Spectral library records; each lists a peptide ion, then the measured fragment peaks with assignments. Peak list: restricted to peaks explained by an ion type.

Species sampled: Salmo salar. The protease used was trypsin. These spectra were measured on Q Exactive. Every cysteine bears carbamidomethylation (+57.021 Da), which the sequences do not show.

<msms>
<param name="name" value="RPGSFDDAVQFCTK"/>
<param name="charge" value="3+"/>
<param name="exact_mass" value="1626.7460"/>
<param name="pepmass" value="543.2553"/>
<x>171.11 228.13 248.16 254.16 276.13 330.66 333.16 388.17 398.21 408.19 436.16 555.26 660.31 665.31 666.29 683.32 757.32 775.34 782.39 846.37 917.44 945.44 968.46</x>
<I>10.1 8.8 14.7 12.3 3.7 8.1 4.0 3.6 8.6 25.9 3.8 31.4 22.7 13.1 36.3 29.0 11.1 100.0 14.9 65.2 8.9 3.0 3.6</I>
<ion>"AV internal" "VQ internal" "y2" "b2" "QF internal" "b6^2" "y5-18^2" "b7^2" "b4" "y3" "QFC internal" "y4" "b6" "y5-18" "y5-17" "y5" "b7-18" "b7" "y6" "b8" "a9" "b9" "y8"</ion>
</msms>
Confidence: 99%

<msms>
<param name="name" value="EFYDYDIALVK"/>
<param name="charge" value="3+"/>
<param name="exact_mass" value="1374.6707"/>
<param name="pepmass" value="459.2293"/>
<x>157.13 185.13 246.18 249.12 259.11 277.12 279.10 298.21 359.26 394.13 413.24 422.17 426.16 430.30 537.20 543.38 555.21 658.42</x>
<I>32.1 53.9 65.2 50.2 18.3 29.2 87.2 23.8 32.8 7.1 5.0 14.3 5.2 100.0 22.7 31.1 13.2 23.5</I>
<ion>"IA-28 internal" "IA internal" "y2" "a2" "b2-18" "b2" "YD internal" "IAL internal" "y3" "DYD internal" "DIAL internal" "b3-18" "FYD internal" "y4" "b4-18" "y5" "b4" "y6"</ion>
</msms>
Confidence: 99%

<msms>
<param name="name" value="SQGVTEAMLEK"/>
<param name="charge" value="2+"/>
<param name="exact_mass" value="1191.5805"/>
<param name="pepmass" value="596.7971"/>
<x>158.09 186.09 216.10 258.14 273.12 302.13 355.16 389.24 520.28 591.32 821.41 977.50</x>
<I>59.8 92.8 100.0 61.9 42.9 17.6 12.4 18.4 12.2 18.9 70.0 80.8</I>
<ion>"QG-28 internal" "QG internal" "b2" "y2-18" "b3" "TEA internal" "b4-17" "y3" "y4" "y5" "y7" "y9"</ion>
</msms>
Confidence: 99%

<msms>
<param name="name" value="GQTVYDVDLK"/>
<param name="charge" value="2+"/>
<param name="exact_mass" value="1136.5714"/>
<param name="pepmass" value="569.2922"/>
<x>169.06 173.13 186.09 201.12 260.20 269.12 279.10 287.13 330.13 375.22 378.16 443.21 474.29 479.21 493.19 589.32 734.37 752.38 851.45 934.49 952.50</x>
<I>61.5 40.2 66.2 36.9 95.3 48.0 28.4 25.0 20.2 37.0 20.6 8.3 43.4 10.1 48.2 37.4 7.0 100.0 24.1 15.3 36.8</I>
<ion>"b2-17" "TV-28 internal" "b2" "TV internal" "y2" "b3-18" "YD internal" "b3" "DVD internal" "y3" "VYD internal" "DVDL internal" "y4" "TVYD internal" "YDVD internal" "y5" "y6-18" "y6" "y7" "y8-18" "y8"</ion>
</msms>
Confidence: 99%

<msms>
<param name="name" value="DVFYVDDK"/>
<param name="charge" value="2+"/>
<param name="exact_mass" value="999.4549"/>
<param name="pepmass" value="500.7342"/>
<x>187.11 215.10 262.14 283.14 311.14 362.17 377.16 476.23 493.19 525.24 639.30 786.36</x>
<I>100.0 15.5 36.4 28.0 18.7 1.8 28.3 27.5 2.4 2.0 18.8 25.8</I>
<ion>"a2" "b2" "y2" "FY-28 internal" "FY internal" "b3" "y3" "y4" "YVDD internal" "b4" "y5" "y6"</ion>
</msms>
Confidence: 99%